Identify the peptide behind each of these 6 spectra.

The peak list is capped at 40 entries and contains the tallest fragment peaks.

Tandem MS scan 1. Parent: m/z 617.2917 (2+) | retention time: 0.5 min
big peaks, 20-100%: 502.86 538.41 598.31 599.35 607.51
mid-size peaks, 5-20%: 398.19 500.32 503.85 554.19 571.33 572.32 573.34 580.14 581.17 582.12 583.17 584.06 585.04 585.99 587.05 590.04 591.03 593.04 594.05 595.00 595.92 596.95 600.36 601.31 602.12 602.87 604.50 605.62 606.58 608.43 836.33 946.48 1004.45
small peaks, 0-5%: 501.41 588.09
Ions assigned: y8 = 836.33 | y10 +PA = 1004.45 | y10^2 = 502.86 | y11^2 +A = 538.41 | b5 = 398.19
Candidates, best first:
1) SAAPAGGEAFEAR (0.90)
Modifications: none | Molecular formula: C52H80N16O19 | Theoretical neutral mass: 1232.5786 Da | Bond coverage: 3 of 12 | Neutral mass: 1232.569 Da

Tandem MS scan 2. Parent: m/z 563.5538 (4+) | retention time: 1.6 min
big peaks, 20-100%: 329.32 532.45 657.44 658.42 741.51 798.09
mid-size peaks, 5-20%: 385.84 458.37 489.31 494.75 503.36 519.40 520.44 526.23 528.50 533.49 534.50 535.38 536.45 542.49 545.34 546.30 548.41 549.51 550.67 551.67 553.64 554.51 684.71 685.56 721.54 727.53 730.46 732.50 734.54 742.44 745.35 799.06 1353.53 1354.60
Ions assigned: y4 = 489.31 | y6 +PA = 657.44 | y6^2 = 329.32 | y7^2 +I = 385.84 | b6 = 734.54 | b12^2 = 684.71 | b13^2 +I = 741.51 | b14^2 +I = 798.09 | b13-H2O^2 = 732.50 | y6 isotope = 658.42
Candidates, best first:
1) LDYTLKPMDFSGIIPALQTK (0.90)
Modifications: none | Molecular formula: C104H167N23O30S | Theoretical neutral mass: 2250.1970 Da | Bond coverage: 5 of 19 | Neutral mass: 2250.186 Da

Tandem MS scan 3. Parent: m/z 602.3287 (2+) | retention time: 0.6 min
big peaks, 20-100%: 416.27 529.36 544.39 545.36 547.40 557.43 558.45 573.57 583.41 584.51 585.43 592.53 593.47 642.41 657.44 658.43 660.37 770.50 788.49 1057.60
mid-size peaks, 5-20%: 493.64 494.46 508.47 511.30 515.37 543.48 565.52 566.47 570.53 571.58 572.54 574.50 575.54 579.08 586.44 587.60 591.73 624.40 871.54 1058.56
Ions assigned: y4 = 416.27 | y5 +K = 544.39 | y6 +L = 657.44 | y8 +TL = 871.54 | y10^2 +GS = 508.47 | b6 = 547.40 | b7 +L = 660.37 | b8 +K = 788.49 | b11 +PTA = 1057.60 | b7-H2O = 642.41 | b6-H2O or b11^2 = 529.36 | y7 or b8-H2O = 770.50 | y5 isotope = 545.36 | y6 isotope = 658.43 | b11 isotope = 1058.56
Candidates, best first:
1) TSGSTLLKPTAQ (0.99)
Modifications: none | Molecular formula: C51H90N14O19 | Theoretical neutral mass: 1202.6507 Da | Bond coverage: 6 of 11 | Neutral mass: 1202.643 Da

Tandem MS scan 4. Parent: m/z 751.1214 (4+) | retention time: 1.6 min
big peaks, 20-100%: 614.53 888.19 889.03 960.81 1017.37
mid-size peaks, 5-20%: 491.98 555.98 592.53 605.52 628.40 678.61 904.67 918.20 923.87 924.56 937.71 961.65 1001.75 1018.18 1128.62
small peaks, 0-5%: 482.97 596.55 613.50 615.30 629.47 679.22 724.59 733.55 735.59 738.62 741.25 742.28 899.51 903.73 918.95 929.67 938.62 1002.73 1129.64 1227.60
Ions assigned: y15^2 = 888.19 | y15^3 = 592.53 | y16^2 +V = 937.71 | y17^2 +Q = 1001.75 | b6 = 628.40 | b7 +L = 741.25 | b9 +GT = 899.51 | b11 +TQ = 1128.62 | b12 +V = 1227.60 | b12^2 = 614.53 | b6 isotope = 629.47 | b11 isotope = 1129.64
Candidates, best first:
1) TLAQDVLGTTQVPYGDEVFDFGKPFEK (0.90)
Modifications: none | Molecular formula: C138H205N31O44 | Theoretical neutral mass: 3000.4757 Da | Bond coverage: 6 of 26 | Neutral mass: 3000.456 Da

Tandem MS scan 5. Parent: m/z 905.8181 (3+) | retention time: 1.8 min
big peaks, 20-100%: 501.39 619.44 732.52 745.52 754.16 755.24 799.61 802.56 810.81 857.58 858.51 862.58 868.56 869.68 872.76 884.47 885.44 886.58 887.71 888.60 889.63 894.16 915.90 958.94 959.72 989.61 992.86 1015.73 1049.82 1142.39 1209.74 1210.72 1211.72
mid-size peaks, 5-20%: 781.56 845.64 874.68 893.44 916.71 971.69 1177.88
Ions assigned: y5 = 619.44 | y6 +I = 732.52 | y7 +I = 845.64 | y9 +SG = 989.61 | y14^2 = 754.16 | y15^2 +L = 810.81 | y17^2 +PL = 915.90 | y18^2 +S = 958.94 | y19^2 +L = 1015.73 | b8 = 799.61 | b9 +S = 886.58 | b12 +PLL = 1209.74 | b20^2 = 992.86 | b22^2 +IW = 1142.39 | b23^2 +A = 1177.88 | y9-H2O = 971.69 | b8-H2O = 781.56 | b9-H2O = 868.56 | b9-H2O isotope = 869.68 | b12 isotope = 1210.72
Candidates, best first:
1) LSATLEALSPLLPGEYASGIIWAQSK (0.90)
Modifications: none | Molecular formula: C125H199N29O38 | Theoretical neutral mass: 2714.4531 Da | Bond coverage: 11 of 25 | Neutral mass: 2714.432 Da

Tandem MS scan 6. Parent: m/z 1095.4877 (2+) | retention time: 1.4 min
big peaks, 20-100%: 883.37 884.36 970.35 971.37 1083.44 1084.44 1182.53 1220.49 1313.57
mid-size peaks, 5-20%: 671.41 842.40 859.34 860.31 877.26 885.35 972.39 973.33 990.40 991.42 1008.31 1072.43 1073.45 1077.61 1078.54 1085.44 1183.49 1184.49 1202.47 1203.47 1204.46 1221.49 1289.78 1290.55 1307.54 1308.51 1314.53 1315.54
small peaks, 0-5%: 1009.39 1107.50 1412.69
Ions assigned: y5 = 671.41 | y7 +PD = 883.37 | y8 +S = 970.35 | y9 +L = 1083.44 | y10 +V = 1182.53 | y11 +M = 1313.57 | y12 +V = 1412.69 | b8 = 877.26 | b9 +M = 1008.31 | b10 +V = 1107.50 | b11 +L = 1220.49 | b12 +S = 1307.54 | b8-H2O = 859.34 | b8-NH3 = 860.31 | b9-H2O = 990.40 | b9-NH3 = 991.42 | b11-H2O = 1202.47 | b11-NH3 = 1203.47 | b12-NH3 = 1290.55 | y7 isotope = 884.36 | y8 isotope = 971.37 | b9 isotope = 1009.39 | y9 isotope = 1084.44 | y10 isotope = 1183.49 | b11-NH3 isotope = 1204.46 | b11 isotope = 1221.49 | b12 isotope = 1308.51 | y11 isotope = 1314.53
Candidates, best first:
1) SFEGNQDVMVLSPDSDFFR (0.90)
Modifications: none | Molecular formula: C96H140N24O33S | Theoretical neutral mass: 2188.9735 Da | Bond coverage: 7 of 18 | Neutral mass: 2188.961 Da

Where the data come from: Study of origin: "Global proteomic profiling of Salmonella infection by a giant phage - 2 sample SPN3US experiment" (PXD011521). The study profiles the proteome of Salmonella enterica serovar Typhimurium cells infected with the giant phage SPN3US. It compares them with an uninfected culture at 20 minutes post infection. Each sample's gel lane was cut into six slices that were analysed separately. Enzymatic digestion was performed using trypsin. Spectra from LTQ Orbitrap Velos. Fragment masses are of low resolution, good to about 0.5 m/z.